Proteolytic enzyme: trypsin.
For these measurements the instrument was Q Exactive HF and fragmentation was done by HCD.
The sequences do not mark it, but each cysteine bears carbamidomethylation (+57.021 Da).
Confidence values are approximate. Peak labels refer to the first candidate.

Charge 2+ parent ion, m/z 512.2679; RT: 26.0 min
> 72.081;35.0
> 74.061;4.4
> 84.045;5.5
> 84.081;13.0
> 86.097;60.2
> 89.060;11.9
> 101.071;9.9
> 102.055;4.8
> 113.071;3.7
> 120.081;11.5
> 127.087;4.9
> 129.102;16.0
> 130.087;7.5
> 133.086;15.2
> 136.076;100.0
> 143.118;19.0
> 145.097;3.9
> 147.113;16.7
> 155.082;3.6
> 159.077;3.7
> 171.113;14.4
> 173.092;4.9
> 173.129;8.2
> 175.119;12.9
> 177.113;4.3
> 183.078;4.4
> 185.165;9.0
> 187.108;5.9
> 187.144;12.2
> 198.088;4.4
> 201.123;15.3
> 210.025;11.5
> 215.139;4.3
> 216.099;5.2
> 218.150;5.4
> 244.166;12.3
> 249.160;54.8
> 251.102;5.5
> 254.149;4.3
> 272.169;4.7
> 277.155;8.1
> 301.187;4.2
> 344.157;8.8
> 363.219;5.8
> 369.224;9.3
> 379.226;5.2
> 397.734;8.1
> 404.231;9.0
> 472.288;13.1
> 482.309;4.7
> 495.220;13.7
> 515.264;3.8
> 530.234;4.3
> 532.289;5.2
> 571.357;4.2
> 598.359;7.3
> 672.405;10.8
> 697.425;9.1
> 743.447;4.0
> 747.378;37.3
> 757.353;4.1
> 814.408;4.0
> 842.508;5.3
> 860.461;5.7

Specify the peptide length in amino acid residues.
A total of 8 residues.

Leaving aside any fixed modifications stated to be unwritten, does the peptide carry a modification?
Nope.

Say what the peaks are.
Imm-Y = 136.08, Imm-L/I = 86.10, a2 = 249.16, y6 = 747.38, y1 = 147.11, y1-18 = 129.10, y2-17 = 201.12, Imm-K-17 = 84.08, Imm-Q = 101.07, y3 = 404.23, SQQ internal = 344.16, b2 = 277.16, y1-17 = 130.09, y7 = 860.46, Imm-Q-17 = 84.05, y2 = 218.15, SQ internal = 216.10, y4 = 532.29, SQ-18 internal = 198.09, SQQW internal = 530.23, y4-17 = 515.26

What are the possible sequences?
YLSQQWAK
Posterior probability: 99%
Next best: none

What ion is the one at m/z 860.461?
The peak at m/z 860.461 comes from y7, that is, the last 7 residues (LSQQWAK), charge 1+.